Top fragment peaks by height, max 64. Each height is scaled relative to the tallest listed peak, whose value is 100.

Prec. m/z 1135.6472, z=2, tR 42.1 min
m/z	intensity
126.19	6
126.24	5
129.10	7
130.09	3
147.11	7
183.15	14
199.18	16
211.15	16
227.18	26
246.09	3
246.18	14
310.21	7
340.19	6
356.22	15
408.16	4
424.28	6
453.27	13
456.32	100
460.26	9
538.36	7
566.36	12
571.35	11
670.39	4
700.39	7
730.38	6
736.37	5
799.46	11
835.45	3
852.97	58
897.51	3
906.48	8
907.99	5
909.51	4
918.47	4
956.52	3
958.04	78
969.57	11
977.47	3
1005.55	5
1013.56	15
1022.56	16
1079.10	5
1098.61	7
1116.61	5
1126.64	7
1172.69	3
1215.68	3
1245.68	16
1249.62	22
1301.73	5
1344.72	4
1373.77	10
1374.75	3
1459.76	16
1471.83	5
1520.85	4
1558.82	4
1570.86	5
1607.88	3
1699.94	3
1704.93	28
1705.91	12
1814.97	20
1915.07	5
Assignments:
147.11 → y_1+ +K
246.18 → y_2+ +V
456.32 → y_4+ +PL
571.35 → y_5+ +D
700.39 → y_6+ +E
799.46 → y_7+ +V
969.57 → y_9+ +GI
1098.61 → y_10+ +E
1245.68 → y_11+ +F
1373.77 → y_12+ +K
1520.85 → y_13+ +F
1607.88 → y_14+ +S
1704.93 → y_15+ +P
852.97 → y_15++
909.51 → y_16++ +L
1915.07 → y_17+ +P
958.04 → y_17++
1022.56 → y_18++ +E
1079.10 → y_19++ +L
227.18 → b_2+ +IL
356.22 → b_3+ +E
453.27 → b_4+ +P
566.36 → b_5+ +L
897.51 → b_8+ +PSF
1172.69 → b_10+ +KF
1301.73 → b_11+ +E
1471.83 → b_13+ +GI
1699.94 → b_15+ +VE
1814.97 → b_16+ +D
907.99 → b_16++
956.52 → b_17++ +P
129.10 → y_1-H2O+
130.09 → y_1-NH3+
1013.56 → y_18-H2O++
199.18 → a_2+
538.36 → a_5+
1126.64 → precursor-H2O++
183.15 → PL-CO internal
211.15 → PL internal
310.21 → PLV internal
340.19 → LEP internal
460.26 → PSFK internal
670.39 → PLPSFK internal
736.37 → PSFKFE internal
Putative peptide: ILEPLPSFKFEGIVEDPLVK
ID confidence: secure
Modified residues: none
Molecular formula: C109H172N22O30
Backbone bonds with an ion: 18 of 19
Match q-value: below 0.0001
Protein: Tungsten-containing formylmethanofuran dehydrogenase 2 subunit C (fwdC, P0CW43)
Species: Methanococcus maripaludis
Precursor neutral mass: 2269.280 Da

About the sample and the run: Species in the dataset: Nitratidesulfovibrio vulgaris str. Hildenborough and Methanococcus maripaludis S2. Recorded for this sample: material: whole cells; medium: CCMA medium, anaerobic, 37 °C; time: stationary phase. The digestion used trypsin. Data were collected with HCD fragmentation on Orbitrap Exploris 480.